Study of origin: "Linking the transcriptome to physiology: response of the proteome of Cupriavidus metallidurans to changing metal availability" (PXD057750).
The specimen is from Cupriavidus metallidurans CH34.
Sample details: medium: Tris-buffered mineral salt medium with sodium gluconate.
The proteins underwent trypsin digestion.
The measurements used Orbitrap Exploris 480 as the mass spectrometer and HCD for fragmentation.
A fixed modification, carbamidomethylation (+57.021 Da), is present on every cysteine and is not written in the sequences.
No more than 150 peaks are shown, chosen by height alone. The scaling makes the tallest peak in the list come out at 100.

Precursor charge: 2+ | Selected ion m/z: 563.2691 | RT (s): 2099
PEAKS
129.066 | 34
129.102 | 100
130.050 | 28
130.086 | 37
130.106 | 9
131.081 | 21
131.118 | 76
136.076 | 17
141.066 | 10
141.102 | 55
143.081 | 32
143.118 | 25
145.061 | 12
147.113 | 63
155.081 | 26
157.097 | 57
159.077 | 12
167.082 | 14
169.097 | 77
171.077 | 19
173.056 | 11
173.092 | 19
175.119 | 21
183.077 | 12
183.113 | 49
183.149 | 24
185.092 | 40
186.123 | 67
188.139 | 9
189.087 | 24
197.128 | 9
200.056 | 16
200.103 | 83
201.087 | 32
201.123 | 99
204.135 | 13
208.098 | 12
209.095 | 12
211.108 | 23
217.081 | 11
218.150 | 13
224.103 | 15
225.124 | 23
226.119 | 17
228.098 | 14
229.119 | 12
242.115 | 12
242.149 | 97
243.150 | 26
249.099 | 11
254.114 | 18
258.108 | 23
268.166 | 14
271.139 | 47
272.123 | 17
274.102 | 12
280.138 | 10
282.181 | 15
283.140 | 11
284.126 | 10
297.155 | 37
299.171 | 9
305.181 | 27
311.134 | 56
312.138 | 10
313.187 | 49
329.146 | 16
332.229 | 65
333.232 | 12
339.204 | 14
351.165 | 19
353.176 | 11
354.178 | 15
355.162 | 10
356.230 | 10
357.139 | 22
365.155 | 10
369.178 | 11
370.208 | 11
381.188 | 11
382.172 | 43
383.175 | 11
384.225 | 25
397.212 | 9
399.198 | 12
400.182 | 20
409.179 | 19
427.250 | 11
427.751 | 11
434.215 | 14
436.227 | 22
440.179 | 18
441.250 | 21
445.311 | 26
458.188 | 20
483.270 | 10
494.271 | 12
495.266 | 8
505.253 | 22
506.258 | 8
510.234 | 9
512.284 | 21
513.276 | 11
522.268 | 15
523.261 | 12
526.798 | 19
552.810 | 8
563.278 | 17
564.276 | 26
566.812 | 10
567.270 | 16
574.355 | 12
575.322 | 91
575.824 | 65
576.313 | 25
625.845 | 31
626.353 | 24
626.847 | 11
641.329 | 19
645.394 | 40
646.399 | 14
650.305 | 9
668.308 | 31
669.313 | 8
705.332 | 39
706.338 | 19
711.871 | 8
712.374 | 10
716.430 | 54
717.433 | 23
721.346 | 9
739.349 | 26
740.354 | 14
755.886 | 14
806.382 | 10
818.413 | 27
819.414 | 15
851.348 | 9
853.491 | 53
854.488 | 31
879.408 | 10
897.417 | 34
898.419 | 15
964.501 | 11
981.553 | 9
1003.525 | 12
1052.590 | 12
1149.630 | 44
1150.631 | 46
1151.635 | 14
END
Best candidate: EVGTATMMSAK
Est. probability: 90%
Elemental formula: C45H80N12O17S2
Share of listed intensity explained: 16%
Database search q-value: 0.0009
Neutral mass: 1124.524 Da
Specificity: one end was not made by the enzyme
Order taken from the database: E1-V2, G3-T4
Annotation:
* 147.113 = y1
* 218.150 = y2
* 305.181 = y3
* 436.227 = y4
* 567.270 = y5
* 668.308 = y6
* 739.349 = y7
* 897.417 = y9
* 229.119 = b2
* 129.102 = y1-H2O
* 130.086 = y1-NH3
* 650.305 = y6-H2O
* 721.346 = y7-H2O
* 879.408 = y9-H2O
* 211.108 = b2-H2O
* 369.178 = b4-H2O
* 201.123 = a2
* 130.106 = y1-H2O iso1
* 669.313 = y6 iso1
* 740.354 = y7 iso1
* 898.419 = y9 iso1